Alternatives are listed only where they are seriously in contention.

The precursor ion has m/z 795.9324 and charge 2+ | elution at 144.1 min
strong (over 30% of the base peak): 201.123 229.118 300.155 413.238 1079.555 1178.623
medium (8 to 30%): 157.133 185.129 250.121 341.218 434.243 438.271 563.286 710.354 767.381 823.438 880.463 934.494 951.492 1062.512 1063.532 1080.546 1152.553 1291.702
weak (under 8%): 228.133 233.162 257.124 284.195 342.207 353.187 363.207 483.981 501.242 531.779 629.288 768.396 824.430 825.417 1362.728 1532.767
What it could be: {"DIALVQQLFEALCK": "99%"}
Modifications: none | Molecular formula: C72H119N17O21S | Monoisotopic mass: 1589.8487 Da | Share of listed intensity explained: 73% | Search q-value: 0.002 | Protein match: Proteasome adapter and scaffold protein ECM29 (Ecpas, A0A9J7JAL6) | Observed mass: 1589.850 Da
Peak identities: y2 at 250.121, y3 at 363.207, y4 at 434.243, y5 at 563.286, y6 at 710.354, y7 at 823.438, y8 at 951.492, y9 at 1079.555, y10 at 1178.623, y11 at 1291.702, b2 at 229.118, b3 at 300.155, b4 at 413.238, a2 at 201.123, int(IA-CO) at 157.133, int(IA) at 185.129, int(VQ) at 228.133, int(QQ) at 257.124, int(ALV) at 284.195, int(LVQ) at 341.218

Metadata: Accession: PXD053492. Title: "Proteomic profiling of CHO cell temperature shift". Derived from Cricetulus griseus. Sample details: strain: CHO-K1 (monoclonal antibody producing); material: cells; medium: SFM-II; treatment: temperature shift to 31 °C. The peptides come from proteins digested with trypsin. The instrument in this experiment was Orbitrap Eclipse; ions were fragmented by HCD.